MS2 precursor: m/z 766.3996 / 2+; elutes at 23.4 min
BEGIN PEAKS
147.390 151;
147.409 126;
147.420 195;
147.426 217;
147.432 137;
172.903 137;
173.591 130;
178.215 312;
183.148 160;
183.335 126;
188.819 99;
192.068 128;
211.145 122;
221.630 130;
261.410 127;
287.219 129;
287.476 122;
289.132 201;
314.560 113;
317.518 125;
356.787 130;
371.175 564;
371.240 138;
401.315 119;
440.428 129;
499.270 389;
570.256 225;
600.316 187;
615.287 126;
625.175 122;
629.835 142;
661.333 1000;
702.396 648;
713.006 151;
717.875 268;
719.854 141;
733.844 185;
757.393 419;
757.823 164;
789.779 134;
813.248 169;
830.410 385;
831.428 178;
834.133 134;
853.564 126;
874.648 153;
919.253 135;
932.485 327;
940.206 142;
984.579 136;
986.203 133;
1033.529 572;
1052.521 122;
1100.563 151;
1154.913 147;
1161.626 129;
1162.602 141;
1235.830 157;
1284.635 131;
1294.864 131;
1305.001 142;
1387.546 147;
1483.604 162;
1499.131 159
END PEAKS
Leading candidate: PIC[+57.0215]KTTEPYAPVR, almost certain
PTMs: carbamidomethylation on C3
Elemental formula: C68H110N18O20S
Share of listed intensity explained: 45%
Neutral mass: 1530.785 Da
Residues the ladder does not order: P8-A10, P11-R13
Fragment ions: y3 = 371.240; y6 = 702.396; y7 = 831.428; y8 = 932.485; y9 = 1033.529; y10 = 1161.626; y11++ = 661.333; y12++ = 717.875; b2 = 211.145; b3 = 371.175; b4 = 499.270; b5 = 600.316; b7 = 830.410; a2 = 183.148; parent-H2O++ = 757.393; internal-C[+57.0215]K = 289.132

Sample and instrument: Experimental condition: run type: standard. Note that fragmentation was by HCD. The sample consists of synthetic peptides.